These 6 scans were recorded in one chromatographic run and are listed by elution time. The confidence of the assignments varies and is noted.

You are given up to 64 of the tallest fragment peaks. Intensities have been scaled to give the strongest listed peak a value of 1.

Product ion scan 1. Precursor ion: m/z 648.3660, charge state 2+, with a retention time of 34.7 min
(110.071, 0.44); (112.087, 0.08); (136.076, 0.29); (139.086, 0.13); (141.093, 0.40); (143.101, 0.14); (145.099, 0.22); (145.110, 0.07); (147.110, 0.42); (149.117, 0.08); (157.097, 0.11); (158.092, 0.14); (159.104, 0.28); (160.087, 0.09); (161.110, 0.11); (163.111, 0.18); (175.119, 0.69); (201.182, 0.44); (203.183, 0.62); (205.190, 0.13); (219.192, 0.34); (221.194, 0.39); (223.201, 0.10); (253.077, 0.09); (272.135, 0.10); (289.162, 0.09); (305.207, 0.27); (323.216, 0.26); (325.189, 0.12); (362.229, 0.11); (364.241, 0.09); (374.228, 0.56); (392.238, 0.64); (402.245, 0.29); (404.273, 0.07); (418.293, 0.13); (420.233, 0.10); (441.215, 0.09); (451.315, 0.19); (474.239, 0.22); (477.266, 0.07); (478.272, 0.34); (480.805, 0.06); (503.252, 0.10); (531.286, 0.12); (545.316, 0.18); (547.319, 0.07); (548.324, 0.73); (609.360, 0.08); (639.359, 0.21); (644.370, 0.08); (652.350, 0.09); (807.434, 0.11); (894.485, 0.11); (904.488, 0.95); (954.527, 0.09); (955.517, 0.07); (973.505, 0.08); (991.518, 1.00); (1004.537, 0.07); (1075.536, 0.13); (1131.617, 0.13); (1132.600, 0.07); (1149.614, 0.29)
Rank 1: (+304.21)-SPYIEIGGR [99%]
Chemical formula: C51[13C]7H94N15[15N]O17
Calculated monoisotopic mass: 1294.7188 Da
Bonds covered: 7 of 8
Matched peaks:
112.087	immonium R-NH3
136.076	immonium Y
158.092	y1-NH3
175.119	y1
272.135	y3-NH3
289.162	y3
392.238	b1
402.245	y4
503.252	int(PYIE)
531.286	y5
639.359	parent-H2O 2+
644.370	y6
652.350	b3
807.434	y7
894.485	b5
904.488	y8

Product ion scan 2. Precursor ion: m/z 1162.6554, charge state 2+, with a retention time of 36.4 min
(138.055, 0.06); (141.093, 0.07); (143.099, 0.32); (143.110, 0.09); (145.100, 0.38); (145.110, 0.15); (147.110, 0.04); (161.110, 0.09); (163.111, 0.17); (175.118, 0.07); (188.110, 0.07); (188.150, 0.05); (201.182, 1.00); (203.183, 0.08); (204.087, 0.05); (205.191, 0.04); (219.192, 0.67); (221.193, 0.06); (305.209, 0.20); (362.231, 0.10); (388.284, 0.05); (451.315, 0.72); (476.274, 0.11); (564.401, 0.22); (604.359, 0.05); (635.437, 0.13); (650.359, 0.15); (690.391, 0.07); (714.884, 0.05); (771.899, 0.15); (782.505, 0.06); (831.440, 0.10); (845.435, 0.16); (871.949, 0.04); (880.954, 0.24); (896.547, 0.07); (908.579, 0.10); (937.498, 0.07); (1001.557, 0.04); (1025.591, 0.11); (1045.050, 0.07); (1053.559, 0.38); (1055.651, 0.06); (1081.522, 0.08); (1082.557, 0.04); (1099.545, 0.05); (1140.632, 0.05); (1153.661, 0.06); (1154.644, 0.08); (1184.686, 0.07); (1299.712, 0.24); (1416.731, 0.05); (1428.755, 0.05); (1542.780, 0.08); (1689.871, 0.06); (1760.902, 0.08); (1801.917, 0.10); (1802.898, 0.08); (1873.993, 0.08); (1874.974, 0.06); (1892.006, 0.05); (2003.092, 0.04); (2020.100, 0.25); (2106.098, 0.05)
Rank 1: (+304.21)-GNK(+304.21)FEDENFALK(+304.21) [99%]
Chemical formula: C84[13C]21H166N25[15N]3O30
Calculated monoisotopic mass: 2323.2940 Da
Bonds covered: 11 of 11
Matched peaks:
305.209	tag ion
362.231	b1
451.315	y1
476.274	b2
564.401	y2
635.437	y3
650.359	b6 2+
714.884	b7 2+
771.899	b8 2+
782.505	y4
845.435	b9 2+
871.949	b10-H2O 2+
880.954	b10 2+
896.547	y5
908.579	b3
937.498	b11 2+
1025.591	y6
1055.651	b4
1184.686	b5
1299.712	b6
1416.731	y9
1428.755	b7
1542.780	b8
1689.871	b9
1760.902	b10
1873.993	b11

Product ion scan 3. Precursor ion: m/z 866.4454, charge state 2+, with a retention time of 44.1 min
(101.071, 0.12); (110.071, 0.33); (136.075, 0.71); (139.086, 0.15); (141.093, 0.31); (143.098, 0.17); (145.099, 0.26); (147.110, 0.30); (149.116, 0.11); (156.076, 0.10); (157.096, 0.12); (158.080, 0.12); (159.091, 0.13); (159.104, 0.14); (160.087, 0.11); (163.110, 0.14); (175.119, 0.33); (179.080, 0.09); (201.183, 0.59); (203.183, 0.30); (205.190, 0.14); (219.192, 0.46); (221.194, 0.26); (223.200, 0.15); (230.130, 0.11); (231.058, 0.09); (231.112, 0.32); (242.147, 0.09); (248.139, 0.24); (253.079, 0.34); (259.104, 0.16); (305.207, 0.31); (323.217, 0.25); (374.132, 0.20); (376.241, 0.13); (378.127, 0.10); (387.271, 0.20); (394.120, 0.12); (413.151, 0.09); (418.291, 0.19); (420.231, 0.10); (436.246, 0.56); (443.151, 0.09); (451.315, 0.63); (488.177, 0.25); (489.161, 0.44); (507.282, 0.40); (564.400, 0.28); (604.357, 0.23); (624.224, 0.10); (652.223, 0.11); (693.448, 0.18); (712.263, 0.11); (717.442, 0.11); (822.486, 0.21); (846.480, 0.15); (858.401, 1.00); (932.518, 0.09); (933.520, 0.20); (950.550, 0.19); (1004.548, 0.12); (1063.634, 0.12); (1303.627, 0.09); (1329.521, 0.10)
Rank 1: QFDDYLQEELK(+304.21) [99%]
Chemical formula: C71[13C]7H118N17[15N]O26
Calculated monoisotopic mass: 1730.8670 Da
Bonds covered: 6 of 10
Matched peaks:
101.071	a1
136.075	immonium Y
248.139	a2
259.104	b2-NH3
374.132	b3-NH3
378.127	int(FDD)
451.315	y1
488.177	b4-H2O
489.161	b4-NH3
564.400	y2
652.223	b5-NH3
693.448	y3
822.486	y4
932.518	y5-H2O
933.520	y5-NH3
950.550	y5
1063.634	y6

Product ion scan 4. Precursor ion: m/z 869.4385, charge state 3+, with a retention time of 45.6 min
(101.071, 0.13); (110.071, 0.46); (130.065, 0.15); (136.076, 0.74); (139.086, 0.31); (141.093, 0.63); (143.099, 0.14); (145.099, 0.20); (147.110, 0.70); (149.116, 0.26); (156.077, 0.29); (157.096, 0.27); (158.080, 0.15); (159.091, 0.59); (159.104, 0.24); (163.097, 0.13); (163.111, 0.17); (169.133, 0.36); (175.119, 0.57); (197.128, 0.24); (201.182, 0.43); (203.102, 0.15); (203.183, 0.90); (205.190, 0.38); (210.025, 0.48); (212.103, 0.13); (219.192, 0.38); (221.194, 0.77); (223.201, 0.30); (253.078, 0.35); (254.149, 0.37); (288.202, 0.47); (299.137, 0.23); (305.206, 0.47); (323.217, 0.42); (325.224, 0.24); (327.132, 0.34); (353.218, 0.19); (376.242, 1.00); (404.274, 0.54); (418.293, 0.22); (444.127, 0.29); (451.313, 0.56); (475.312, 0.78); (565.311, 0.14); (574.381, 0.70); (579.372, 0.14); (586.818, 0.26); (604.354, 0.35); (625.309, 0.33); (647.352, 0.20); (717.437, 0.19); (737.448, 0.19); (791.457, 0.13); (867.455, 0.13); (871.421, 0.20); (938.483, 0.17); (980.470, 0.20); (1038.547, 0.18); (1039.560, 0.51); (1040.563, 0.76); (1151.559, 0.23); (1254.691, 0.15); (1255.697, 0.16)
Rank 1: (+304.21)-VQDGYAYAFDK(+304.21)DTYWR [75%]
Matched peaks:
101.071	immonium Q
136.076	immonium Y
159.091	immonium W
175.119	y1
404.274	b1
586.818	y6 2+
625.309	y4
647.352	b3
867.455	b5
938.483	b6
980.470	y13 2+

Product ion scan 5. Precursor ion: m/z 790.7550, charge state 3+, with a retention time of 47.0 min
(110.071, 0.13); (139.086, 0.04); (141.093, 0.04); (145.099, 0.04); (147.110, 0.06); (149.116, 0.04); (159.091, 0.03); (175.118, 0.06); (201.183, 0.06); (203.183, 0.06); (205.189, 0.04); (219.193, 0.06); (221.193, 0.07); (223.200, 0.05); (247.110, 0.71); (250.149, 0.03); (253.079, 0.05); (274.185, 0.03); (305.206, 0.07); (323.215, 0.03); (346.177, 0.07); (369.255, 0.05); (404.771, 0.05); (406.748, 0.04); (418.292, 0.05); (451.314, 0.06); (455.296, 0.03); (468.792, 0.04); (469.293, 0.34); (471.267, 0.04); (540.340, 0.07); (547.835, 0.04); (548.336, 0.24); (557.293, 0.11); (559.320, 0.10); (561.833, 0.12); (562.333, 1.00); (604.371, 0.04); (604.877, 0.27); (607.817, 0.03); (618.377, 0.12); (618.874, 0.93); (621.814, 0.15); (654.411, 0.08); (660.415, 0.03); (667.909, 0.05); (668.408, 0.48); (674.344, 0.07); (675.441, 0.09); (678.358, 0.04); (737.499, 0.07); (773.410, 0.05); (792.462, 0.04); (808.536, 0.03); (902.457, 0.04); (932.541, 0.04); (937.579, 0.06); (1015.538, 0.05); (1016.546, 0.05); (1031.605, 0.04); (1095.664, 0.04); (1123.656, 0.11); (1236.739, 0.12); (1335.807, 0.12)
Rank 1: (+304.21)-SGLLHEGDEILEVN(+0.98)GVEVR [90%]
Chemical formula: C95[13C]7H168N27[15N]O36
Calculated monoisotopic mass: 2369.2381 Da
Bonds covered: 12 of 18
Matched peaks:
110.071	immonium H
175.118	y1
274.185	y2
406.748	b5 2+
471.267	b6 2+
557.293	b8 2+
559.320	y5
621.814	b9 2+
674.344	y6
675.441	b4
678.358	b10 2+
773.410	y7
902.457	y8
1015.538	y9
1016.546	y9 13C

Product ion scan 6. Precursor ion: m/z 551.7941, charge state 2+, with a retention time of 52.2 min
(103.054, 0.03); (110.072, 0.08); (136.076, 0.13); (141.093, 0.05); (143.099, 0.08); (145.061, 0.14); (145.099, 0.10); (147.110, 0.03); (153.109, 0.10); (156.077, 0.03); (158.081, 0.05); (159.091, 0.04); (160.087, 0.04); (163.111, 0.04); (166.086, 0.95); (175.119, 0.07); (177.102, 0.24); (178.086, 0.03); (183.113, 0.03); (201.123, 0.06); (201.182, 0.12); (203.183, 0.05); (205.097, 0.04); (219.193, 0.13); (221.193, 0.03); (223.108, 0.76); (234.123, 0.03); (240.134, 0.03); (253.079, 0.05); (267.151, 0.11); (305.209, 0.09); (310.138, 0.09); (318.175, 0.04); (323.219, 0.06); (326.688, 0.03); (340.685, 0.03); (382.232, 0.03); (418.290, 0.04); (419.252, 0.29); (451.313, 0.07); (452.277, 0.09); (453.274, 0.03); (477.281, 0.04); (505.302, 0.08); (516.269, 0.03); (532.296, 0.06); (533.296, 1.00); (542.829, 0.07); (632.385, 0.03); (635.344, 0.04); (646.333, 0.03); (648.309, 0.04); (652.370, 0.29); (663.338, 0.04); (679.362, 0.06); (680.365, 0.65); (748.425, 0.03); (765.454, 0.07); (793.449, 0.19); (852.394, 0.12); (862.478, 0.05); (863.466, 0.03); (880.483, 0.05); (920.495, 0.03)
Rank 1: (+304.21)-NNFLSGF [99%]
Chemical formula: C44[13C]7H75N12[15N]O14
Calculated monoisotopic mass: 1101.5762 Da
Bonds covered: 6 of 6
Matched peaks:
145.061	int(SG)
166.086	y1
183.113	int(LS-H2O)
201.123	int(LS)
205.097	y2-H2O
223.108	y2
310.138	y3
419.252	b1
505.302	a2
516.269	b2-NH3
533.296	b2
652.370	a3
663.338	b3-NH3
680.365	b3
765.454	a4
793.449	b4
862.478	b5-H2O
863.466	b5-NH3
880.483	b5

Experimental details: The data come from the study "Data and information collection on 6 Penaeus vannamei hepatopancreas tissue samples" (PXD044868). The biological source of the sample is Penaeus vannamei. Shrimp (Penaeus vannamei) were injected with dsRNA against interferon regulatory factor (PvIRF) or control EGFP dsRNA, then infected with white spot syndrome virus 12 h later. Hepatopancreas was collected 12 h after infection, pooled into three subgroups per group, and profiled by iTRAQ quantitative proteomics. Experimental condition: material: hepatopancreas; treatment: white spot syndrome virus infection; time: 12 h post infection. Protease used: trypsin. Spectrometer: Q Exactive HF.